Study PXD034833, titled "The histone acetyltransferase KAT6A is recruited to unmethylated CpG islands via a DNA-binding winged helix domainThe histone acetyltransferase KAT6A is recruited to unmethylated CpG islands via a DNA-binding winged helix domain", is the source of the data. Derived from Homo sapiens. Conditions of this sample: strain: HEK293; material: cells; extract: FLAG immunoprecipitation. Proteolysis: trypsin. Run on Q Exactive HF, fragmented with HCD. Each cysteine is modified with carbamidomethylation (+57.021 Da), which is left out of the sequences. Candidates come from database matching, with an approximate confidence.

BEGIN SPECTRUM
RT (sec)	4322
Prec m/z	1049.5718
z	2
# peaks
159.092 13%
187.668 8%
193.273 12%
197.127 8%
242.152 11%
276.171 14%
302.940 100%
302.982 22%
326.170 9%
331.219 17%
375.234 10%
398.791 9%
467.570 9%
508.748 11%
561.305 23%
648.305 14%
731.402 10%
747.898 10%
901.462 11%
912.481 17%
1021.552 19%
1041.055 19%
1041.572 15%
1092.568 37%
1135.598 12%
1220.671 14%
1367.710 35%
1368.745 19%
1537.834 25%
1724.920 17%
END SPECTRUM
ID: KFVADGIFKAELNEFLTR
Confidence: fairly confident, 90%
PTMs: none | Molecular formula: C98H152N24O27 | Monoisotopic mass: 2097.1259 Da | Precursor error: +1.5 ppm | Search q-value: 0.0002 | Protein match: Small ribosomal subunit protein uS3 (RPS3, P23396) | Residues: 10-27 | Taxon: Homo sapiens | Neutral mass: 2097.129 Da
Marked peaks: b2 = 276.171 | b3 = 375.234 | b5 = 561.305 | b7 = 731.402 | y8 = 1021.552 | parent-NH3++ = 1041.055 | y9 = 1092.568 | y10 = 1220.671 | y11 = 1367.710 | y13 = 1537.834